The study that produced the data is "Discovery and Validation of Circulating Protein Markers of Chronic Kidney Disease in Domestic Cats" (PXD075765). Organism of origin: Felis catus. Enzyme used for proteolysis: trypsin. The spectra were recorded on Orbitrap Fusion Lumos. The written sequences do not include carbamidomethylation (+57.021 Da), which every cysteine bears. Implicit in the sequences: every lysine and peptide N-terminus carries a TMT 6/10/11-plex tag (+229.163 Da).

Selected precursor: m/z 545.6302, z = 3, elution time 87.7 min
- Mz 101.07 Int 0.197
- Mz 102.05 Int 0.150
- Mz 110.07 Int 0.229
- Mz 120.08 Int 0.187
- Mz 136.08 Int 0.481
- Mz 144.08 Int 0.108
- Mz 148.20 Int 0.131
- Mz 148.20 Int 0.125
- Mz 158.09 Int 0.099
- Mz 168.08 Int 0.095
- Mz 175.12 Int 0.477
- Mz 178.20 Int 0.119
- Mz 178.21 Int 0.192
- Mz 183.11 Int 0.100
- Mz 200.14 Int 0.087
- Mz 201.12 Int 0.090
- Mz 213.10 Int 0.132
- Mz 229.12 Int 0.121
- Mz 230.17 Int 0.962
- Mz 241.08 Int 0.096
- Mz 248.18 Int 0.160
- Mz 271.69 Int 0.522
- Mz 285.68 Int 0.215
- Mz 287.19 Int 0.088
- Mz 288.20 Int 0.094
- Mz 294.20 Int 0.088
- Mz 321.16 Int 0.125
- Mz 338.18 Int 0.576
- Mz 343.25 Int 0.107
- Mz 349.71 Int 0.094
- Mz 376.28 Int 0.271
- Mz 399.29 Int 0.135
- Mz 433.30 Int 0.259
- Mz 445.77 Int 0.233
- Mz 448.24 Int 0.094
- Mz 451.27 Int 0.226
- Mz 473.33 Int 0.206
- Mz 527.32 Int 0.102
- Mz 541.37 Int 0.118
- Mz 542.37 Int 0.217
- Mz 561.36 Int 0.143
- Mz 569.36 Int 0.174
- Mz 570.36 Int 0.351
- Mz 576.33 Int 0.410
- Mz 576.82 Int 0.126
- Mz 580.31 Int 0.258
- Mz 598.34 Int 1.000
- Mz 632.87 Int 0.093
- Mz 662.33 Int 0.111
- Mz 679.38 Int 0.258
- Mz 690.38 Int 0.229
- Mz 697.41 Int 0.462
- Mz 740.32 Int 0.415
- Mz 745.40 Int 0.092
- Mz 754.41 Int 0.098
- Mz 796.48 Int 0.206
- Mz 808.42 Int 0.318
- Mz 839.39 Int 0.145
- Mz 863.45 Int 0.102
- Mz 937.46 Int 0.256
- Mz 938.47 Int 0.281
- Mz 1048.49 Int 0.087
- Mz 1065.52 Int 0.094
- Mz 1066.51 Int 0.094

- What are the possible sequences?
  GPVDVVVGETDYR
Probability: 90%

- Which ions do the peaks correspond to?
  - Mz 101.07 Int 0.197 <unknown>
- Mz 102.05 Int 0.150 <E immonium>
- Mz 110.07 Int 0.229 <unknown>
- Mz 120.08 Int 0.187 <unknown>
- Mz 136.08 Int 0.481 <Y immonium>
- Mz 144.08 Int 0.108 <unknown>
- Mz 148.20 Int 0.131 <unknown>
- Mz 148.20 Int 0.125 <unknown>
- Mz 158.09 Int 0.099 <y(1)-17>
- Mz 168.08 Int 0.095 <unknown>
- Mz 175.12 Int 0.477 <y(1)>
- Mz 178.20 Int 0.119 <unknown>
- Mz 178.21 Int 0.192 <unknown>
- Mz 183.11 Int 0.100 <unknown>
- Mz 200.14 Int 0.087 <unknown>
- Mz 201.12 Int 0.090 <unknown>
- Mz 213.10 Int 0.132 <unknown>
- Mz 229.12 Int 0.121 <unknown>
- Mz 230.17 Int 0.962 <cleaved tag>
- Mz 241.08 Int 0.096 <unknown>
- Mz 248.18 Int 0.160 <unknown>
- Mz 271.69 Int 0.522 <unknown>
- Mz 285.68 Int 0.215 <unknown>
- Mz 287.19 Int 0.088 <b(1)>
- Mz 288.20 Int 0.094 <unknown>
- Mz 294.20 Int 0.088 <unknown>
- Mz 321.16 Int 0.125 <y(2)-17>
- Mz 338.18 Int 0.576 <y(2)>
- Mz 343.25 Int 0.107 <unknown>
- Mz 349.71 Int 0.094 <unknown>
- Mz 376.28 Int 0.271 <unknown>
- Mz 399.29 Int 0.135 <unknown>
- Mz 433.30 Int 0.259 <unknown>
- Mz 445.77 Int 0.233 <unknown>
- Mz 448.24 Int 0.094 <unknown>
- Mz 451.27 Int 0.226 <unknown>
- Mz 473.33 Int 0.206 <unknown>
- Mz 527.32 Int 0.102 <unknown>
- Mz 541.37 Int 0.118 <unknown>
- Mz 542.37 Int 0.217 <unknown>
- Mz 561.36 Int 0.143 <unknown>
- Mz 569.36 Int 0.174 <unknown>
- Mz 570.36 Int 0.351 <unknown>
- Mz 576.33 Int 0.410 <unknown>
- Mz 576.82 Int 0.126 <unknown>
- Mz 580.31 Int 0.258 <unknown>
- Mz 598.34 Int 1.000 <b(4)>
- Mz 632.87 Int 0.093 <unknown>
- Mz 662.33 Int 0.111 <unknown>
- Mz 679.38 Int 0.258 <unknown>
- Mz 690.38 Int 0.229 <unknown>
- Mz 697.41 Int 0.462 <b(5)>
- Mz 740.32 Int 0.415 <y(6)>
- Mz 745.40 Int 0.092 <unknown>
- Mz 754.41 Int 0.098 <unknown>
- Mz 796.48 Int 0.206 <b(6)>
- Mz 808.42 Int 0.318 <unknown>
- Mz 839.39 Int 0.145 <y(7)>
- Mz 863.45 Int 0.102 <unknown>
- Mz 937.46 Int 0.256 <unknown>
- Mz 938.47 Int 0.281 <y(8)>
- Mz 1048.49 Int 0.087 <unknown>
- Mz 1065.52 Int 0.094 <unknown>
- Mz 1066.51 Int 0.094 <unknown>

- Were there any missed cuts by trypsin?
  No, none.

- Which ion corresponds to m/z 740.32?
  At m/z 740.32 the ion is y(6), which denotes the last 6 residues (GETDYR), charge 1+.